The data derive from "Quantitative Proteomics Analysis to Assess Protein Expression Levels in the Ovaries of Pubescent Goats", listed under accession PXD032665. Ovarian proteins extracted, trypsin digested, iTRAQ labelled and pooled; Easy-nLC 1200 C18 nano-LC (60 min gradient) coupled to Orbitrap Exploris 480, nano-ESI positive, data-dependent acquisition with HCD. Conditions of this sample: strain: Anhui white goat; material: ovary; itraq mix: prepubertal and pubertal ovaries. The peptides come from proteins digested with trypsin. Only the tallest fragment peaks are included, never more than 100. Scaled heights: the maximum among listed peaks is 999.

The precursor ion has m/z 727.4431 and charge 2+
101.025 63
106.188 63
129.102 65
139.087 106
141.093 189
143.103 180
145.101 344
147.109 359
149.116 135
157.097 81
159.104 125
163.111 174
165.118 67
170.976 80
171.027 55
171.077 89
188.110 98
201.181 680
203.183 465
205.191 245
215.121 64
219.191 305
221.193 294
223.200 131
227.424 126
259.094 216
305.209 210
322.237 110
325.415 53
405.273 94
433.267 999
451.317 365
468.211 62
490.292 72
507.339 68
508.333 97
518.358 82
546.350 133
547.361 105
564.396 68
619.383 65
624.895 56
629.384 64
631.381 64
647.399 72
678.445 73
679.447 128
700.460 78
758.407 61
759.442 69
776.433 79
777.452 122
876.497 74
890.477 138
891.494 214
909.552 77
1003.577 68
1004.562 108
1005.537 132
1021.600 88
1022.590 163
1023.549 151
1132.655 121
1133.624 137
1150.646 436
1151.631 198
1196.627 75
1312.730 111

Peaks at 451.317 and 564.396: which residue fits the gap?
Peak-to-peak difference 113.079; matches leucine or isoleucine (L/I), residue mass 113.084.

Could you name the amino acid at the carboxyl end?
That is lysine (K).

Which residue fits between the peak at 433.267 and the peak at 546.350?
It works out to 113.083, which fits leucine or isoleucine (L/I) (residue mass 113.084).

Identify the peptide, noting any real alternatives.
(+304.21)-QLTENLK(+304.21)
Match probability: 0.98

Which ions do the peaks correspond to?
[(451.317, "y1 +K(+304.21)"), (564.396, "y2 +L"), (678.445, "y3 +N"), (1021.600, "y6 +LTE"), (433.267, "b1 +(+304.21)-Q"), (546.350, "b2 +L"), (647.399, "b3 +T"), (776.433, "b4 +E"), (890.477, "b5 +N"), (1003.577, "b6 +L"), (547.361, "y2-NH3"), (891.494, "y5-NH3"), (629.384, "b3-H2O"), (405.273, "a1"), (518.358, "a2"), (305.209, "intact tag")]

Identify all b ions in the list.
b1, b2, b3, b4, b5 and b6.

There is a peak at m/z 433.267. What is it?
The signal at m/z 433.267 corresponds to b1, namely the first residue (Q), charge 1+.

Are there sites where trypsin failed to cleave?
The peptide contains none.